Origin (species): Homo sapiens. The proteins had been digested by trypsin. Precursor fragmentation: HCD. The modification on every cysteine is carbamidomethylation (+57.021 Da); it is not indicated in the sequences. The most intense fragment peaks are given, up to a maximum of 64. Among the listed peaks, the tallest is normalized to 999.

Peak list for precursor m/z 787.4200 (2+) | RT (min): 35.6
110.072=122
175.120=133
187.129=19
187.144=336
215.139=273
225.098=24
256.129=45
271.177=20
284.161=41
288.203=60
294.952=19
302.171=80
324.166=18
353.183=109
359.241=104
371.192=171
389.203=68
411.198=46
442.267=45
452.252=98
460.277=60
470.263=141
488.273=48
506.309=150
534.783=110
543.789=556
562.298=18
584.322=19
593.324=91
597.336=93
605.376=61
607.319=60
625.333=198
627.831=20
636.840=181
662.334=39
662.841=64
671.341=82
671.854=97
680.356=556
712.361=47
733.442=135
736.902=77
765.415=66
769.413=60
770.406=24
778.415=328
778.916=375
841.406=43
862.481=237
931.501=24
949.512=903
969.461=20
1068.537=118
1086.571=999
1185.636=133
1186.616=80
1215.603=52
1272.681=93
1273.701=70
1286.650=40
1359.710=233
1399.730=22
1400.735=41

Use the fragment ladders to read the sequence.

The precursor m/z of 787.4200 at charge 2+ translates to a neutral mass of 1572.825 Da.

y series from the C-terminal end, starting value H2O + H+ (19.018):
y1 175.120: +156.102 = R
y2 288.203: +113.083 = L/I
y3 359.241: +71.038 = A
y4 506.309: +147.068 = F
y5 605.376: +99.067 = V
y6 733.442: +128.066 = Q
y7 862.481: +129.039 = E
y8 949.512: +87.031 = S
y9 1086.571: +137.059 = H
y10 1185.636: +99.065 = V
y11 1272.681: +87.045 = S
y12 1359.710: +87.029 = S
From the final y ion to the whole peptide (MH+): 214.12 = a gap that fits L/I + T (order open)

b series | from N-terminus | start H+ (1.007):
b2 215.139: +214.132 = a gap that fits L/I + T (order open)
b3 302.171: +87.032 = S
b4 389.203: +87.032 = S
b5 488.273: +99.070 = V
b6 625.333: +137.060 = H
b7 712.361: +87.028 = S
b8 841.406: +129.045 = E
b9 969.461: +128.055 = Q
b10 1068.537: +99.076 = V
b11 1215.603: +147.066 = F
b12 1286.650: +71.047 = A
b13 1399.730: +113.080 = L/I
From the final b ion to the full peptide (MH+, water subtracted): 156.09 = R

Together the steps give [gap 214.132]SSVHSEQVFALR, with each open stretch written as its mass. Read L as L or I.

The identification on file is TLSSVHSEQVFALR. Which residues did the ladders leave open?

214.132 = TL (calculated 214.132)
Whole peptide: calculated 1572.826 Da, measured 1572.825.

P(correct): 99%
What each peak is: 110.072 = imm. H; 175.120 = y1; 187.144 = a2; 215.139 = b2; 225.098 = int(HS); 271.177 = y2-NH3; 284.161 = b3-H2O; 288.203 = y2; 302.171 = b3; 324.166 = int(SVH); 359.241 = y3; 371.192 = b4-H2O; 389.203 = b4; 411.198 = int(SSVH); 460.277 = a5; 470.263 = b5-H2O; 488.273 = b5; 506.309 = y4; 534.783 = y9-H2O++; 543.789 = y9++; 584.322 = y10-H2O++; 593.324 = y10++; 597.336 = a6; 605.376 = y5; 607.319 = b6-H2O; 625.333 = b6; 627.831 = y11-H2O++; 636.840 = y11++; 671.341 = y12-H2O++; 680.356 = y12++; 712.361 = b7; 733.442 = y6; 736.902 = y13++; 778.415 = precursor-H2O++; 778.916 = precursor-NH3++; 841.406 = b8; 862.481 = y7; 931.501 = y8-H2O; 949.512 = y8; 969.461 = b9; 1068.537 = b10; 1086.571 = y9; 1185.636 = y10; 1215.603 = b11; 1272.681 = y11; 1286.650 = b12; 1359.710 = y12; 1399.730 = b13